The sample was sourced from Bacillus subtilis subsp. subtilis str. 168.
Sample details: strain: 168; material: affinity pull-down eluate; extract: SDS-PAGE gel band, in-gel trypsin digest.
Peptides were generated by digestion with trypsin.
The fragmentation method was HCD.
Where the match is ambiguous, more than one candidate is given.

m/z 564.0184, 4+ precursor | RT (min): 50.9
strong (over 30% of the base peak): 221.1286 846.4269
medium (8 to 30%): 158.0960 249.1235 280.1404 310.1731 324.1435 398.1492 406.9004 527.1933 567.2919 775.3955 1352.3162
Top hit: TFEMHEIAEYGVAAHWAYK
Reliability: 90%
Monoisotopic mass: 2252.0361 Da | Error: +3.7 ppm | Bond coverage: 5 of 18 | Protein match: GTP pyrophosphokinase (relA, O54408) | Neutral mass: 2252.044 Da | Stretches of unproven order: T1-F2, E3-V12, A14-H15, W16-A17, Y18-K19
Fragment annotation:
| m/z | ion |
|---|---|
| 221.13 | a2 |
| 846.43 | y7 |
| 567.29 | y4 |
| 775.40 | y6 |
| 249.12 | b2 |
| 398.15 | int EMH |
| 280.14 | int AAH |
| 310.17 | y2 |
| 324.14 | int HW |
| 527.19 | int EMHE |